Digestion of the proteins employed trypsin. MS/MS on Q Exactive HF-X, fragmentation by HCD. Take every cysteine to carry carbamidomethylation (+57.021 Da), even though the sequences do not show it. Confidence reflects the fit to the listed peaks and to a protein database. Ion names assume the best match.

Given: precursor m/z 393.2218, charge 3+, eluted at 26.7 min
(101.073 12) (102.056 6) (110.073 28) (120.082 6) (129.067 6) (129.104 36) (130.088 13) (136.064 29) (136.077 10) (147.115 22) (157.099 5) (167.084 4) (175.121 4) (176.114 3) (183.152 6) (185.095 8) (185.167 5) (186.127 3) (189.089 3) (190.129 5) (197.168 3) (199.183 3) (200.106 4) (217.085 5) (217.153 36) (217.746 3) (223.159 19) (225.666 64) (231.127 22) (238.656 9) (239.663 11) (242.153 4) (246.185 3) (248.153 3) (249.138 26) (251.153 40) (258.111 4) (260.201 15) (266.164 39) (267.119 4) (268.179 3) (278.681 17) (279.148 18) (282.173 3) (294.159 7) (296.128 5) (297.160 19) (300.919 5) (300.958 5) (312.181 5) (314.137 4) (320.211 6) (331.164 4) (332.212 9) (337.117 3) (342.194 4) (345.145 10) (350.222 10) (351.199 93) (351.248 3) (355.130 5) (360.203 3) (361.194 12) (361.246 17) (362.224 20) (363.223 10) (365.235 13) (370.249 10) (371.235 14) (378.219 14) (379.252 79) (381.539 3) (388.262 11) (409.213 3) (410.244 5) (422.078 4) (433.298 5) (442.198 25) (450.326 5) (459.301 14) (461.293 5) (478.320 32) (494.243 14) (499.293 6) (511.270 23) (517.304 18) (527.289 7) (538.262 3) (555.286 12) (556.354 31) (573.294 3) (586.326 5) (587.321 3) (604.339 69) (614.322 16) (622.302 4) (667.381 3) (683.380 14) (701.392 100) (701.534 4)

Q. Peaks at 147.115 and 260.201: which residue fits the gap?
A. Observed difference: 113.086. Matching residue: leucine or isoleucine (L/I). Residue mass: 113.084.

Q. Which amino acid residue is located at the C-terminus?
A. K = lysine.

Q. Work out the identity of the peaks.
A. y1 at 147.115, y2 at 260.201, y3 at 388.262, y4 at 459.301, y5 at 556.354, y5^2+ at 278.681, b2 at 251.153, b4 at 494.243, b5 at 622.302, y1-H2O at 129.104, y1-NH3 at 130.088, y3-H2O at 370.249, y3-NH3 at 371.235, y6-NH3 at 667.381, a2 at 223.159, imm. Q at 101.073, imm. H at 110.073

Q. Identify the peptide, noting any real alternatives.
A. HIQDQPAQIK
ID confidence: 0.99
Lower-ranked matches: none found
Likely interfering peptide: KHIVPSEQLK, 3+, precursor 393.57. Ions: b2 at 266.164, b3 at 379.252, b4 at 478.320, y4 at 517.304, y5 at 604.339, y6 at 701.392